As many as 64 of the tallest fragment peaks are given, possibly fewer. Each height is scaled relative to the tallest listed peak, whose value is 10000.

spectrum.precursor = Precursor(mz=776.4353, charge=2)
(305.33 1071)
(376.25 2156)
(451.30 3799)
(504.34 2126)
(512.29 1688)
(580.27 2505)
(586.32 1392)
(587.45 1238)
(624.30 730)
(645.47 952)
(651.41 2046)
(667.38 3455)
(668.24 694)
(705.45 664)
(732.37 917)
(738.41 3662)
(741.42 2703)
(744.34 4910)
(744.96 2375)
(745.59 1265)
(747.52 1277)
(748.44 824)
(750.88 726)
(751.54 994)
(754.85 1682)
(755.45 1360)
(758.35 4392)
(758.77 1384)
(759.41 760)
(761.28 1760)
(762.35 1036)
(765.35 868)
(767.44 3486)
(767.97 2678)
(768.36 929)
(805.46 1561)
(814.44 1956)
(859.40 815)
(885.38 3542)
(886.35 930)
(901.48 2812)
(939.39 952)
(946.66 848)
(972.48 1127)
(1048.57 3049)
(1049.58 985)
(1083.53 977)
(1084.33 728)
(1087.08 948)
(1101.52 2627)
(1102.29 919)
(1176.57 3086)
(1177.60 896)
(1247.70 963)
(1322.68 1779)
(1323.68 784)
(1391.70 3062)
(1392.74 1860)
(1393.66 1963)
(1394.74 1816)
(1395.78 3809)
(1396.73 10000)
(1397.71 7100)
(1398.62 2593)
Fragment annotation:
* 451.30 = y1
* 580.27 = y2
* 667.38 = y3
* 738.41 = y4
* 901.48 = y5
* 1048.57 = y6
* 1176.57 = y7
* 376.25 = b1
* 504.34 = b2
* 651.41 = b3
* 814.44 = b4
* 885.38 = b5
* 972.48 = b6
* 1101.52 = b7
* 1083.53 = b7-H2O
* 767.44 = parent-H2O^2
* 668.24 = y3 isotope
* 886.35 = b5 isotope
* 1049.58 = y6 isotope
* 1084.33 = b7-H2O isotope
* 1177.60 = y7 isotope
Hits:
  [TMTpro]-AQFYASEK[TMTpro]: 99%
Modified residues: a TMTpro tag on the N-terminus and a TMTpro tag on K8
Formula: C59[13C]14H112N12[15N]4O20
Error: -1.9 ppm
Source protein: Mitochondrial nucleoid-associated protein 1 (MTNAP1, Q9BSJ5)
Location: 138-145

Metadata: The sample material stems from Homo sapiens. Experimental condition: strain: Ramos; material: cells; extract: streptavidin enrichment of probe-labelled proteins (protein-directed ABPP); method: TMT multiplex, MS3, Orbitrap; multiplexed conditions: DMSO or competitors FWG-1A, FWG-1B, FWG-2A, FWG-2B (50 µM, 3 h) followed by alkyne probes FWG-3A, FWG-3B, FWG-4A, FWG-4B (10 µM, 1 h); fraction: 08. Proteolysis: trypsin. MS/MS fragmentation: CID. Fragment m/z values are accurate only to about 0.5.